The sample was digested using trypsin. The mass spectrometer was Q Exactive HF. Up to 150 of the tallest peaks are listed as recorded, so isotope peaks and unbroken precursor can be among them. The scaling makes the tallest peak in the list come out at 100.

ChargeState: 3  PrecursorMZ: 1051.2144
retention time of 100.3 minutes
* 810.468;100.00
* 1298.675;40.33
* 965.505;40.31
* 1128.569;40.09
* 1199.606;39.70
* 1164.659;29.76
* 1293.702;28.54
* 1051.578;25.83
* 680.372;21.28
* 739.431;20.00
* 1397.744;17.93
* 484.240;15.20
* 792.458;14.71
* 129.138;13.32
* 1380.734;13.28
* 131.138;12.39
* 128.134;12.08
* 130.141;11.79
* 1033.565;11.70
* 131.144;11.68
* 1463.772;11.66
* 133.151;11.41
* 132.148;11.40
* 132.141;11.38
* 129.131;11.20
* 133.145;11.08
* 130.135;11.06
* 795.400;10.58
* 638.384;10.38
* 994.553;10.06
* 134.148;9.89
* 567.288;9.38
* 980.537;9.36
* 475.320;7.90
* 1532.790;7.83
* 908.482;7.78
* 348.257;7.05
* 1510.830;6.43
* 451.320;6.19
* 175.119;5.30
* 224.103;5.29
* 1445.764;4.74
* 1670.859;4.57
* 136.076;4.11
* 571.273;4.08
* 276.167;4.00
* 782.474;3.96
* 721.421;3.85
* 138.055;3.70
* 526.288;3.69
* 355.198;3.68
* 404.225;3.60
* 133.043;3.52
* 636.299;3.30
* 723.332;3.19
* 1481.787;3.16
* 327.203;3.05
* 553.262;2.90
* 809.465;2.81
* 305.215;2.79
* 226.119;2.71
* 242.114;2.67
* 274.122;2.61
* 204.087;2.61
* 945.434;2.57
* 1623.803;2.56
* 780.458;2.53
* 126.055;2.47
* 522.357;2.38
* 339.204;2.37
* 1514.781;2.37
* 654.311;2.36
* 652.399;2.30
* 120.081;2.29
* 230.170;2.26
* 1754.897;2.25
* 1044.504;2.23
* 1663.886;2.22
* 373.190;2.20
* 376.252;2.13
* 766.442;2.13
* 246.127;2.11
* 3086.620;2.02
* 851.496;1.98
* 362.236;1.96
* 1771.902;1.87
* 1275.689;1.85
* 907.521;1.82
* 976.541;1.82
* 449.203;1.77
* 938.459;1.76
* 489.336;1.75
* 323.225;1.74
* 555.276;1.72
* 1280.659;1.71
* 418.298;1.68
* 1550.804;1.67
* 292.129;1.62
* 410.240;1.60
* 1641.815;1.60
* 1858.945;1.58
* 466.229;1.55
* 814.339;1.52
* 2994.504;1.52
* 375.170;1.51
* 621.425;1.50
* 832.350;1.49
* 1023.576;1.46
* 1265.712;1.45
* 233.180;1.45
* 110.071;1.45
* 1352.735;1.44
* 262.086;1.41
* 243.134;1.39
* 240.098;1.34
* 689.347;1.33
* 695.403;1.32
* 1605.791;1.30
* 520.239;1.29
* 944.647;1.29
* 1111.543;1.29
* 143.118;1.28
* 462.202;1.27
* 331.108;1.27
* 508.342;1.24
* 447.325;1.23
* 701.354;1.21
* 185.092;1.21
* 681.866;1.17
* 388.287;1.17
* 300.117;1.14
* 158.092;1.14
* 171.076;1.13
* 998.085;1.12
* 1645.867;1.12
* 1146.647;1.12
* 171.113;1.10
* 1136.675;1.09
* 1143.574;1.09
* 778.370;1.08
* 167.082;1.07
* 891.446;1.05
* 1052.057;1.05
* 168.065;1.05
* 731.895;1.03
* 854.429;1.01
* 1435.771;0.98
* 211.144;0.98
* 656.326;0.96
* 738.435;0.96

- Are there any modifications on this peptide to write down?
  Yes, a TMTpro tag on the N-terminus and carbamidomethylation on C13.

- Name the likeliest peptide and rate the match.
  1. [TMTpro]-GIYTAPSGLESTC[Carbamidomethyl]LVVAYGLDIYQTR (prob. 99%)

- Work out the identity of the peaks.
  y1 175.119, y2 276.167, y3 404.225, y4 567.288, y5 680.372, y6 795.400, y7 908.482, y8 965.505, y9 1128.569, y10 1199.606, y11 1298.675, y12 1397.744, y13 1510.830, y14 1670.859, y15 1771.902, y16 1858.945, b1 362.236, b2 475.320, b3 638.384, b4 739.431, b5 810.468, b6 907.521, b7 994.553, b9 1164.659, b10 1293.702, b11 1380.734, b12 1481.787, b13 1641.815, b14 1754.897, y1-NH3 158.092, y6-NH3 778.370, y9-NH3 1111.543, y11-H2O 1280.659, b4-H2O 721.421, b5-H2O 792.458, b7-H2O 976.541, b8-H2O 1033.565, b9-H2O 1146.647, b10-H2O 1275.689, b12-H2O 1463.772, b13-H2O 1623.803, a2 447.325, a5 782.474, a10 1265.712, a11 1352.735, internal-GL-CO 143.118, internal-PS-H2O 167.082, internal-GL 171.113, internal-PS 185.092, internal-PSG-H2O 224.103, internal-PSG 242.114, internal-LE 243.134, internal-C[Carbamidomethyl]L-CO 246.127, internal-TC[Carbamidomethyl] 262.086, internal-C[Carbamidomethyl]L 274.122, internal-YQ 292.129, internal-PSGL 355.198, internal-C[Carbamidomethyl]LV 373.190, internal-TC[Carbamidomethyl]L 375.170, internal-YGLD 449.203, internal-STC[Carbamidomethyl]L 462.202, internal-PSGLE 484.240, internal-DIYQ 520.239, internal-PSGLES 571.273, imm C(cam) 133.043, imm Y 136.076, intact tag 305.215, tag reporter 128.134, tag reporter 129.131, tag reporter 129.138, tag reporter 130.135, tag reporter 130.141, tag reporter 131.138, tag reporter 131.144, tag reporter 132.141, tag reporter 132.148, tag reporter 133.145, tag reporter 133.151, tag reporter 134.148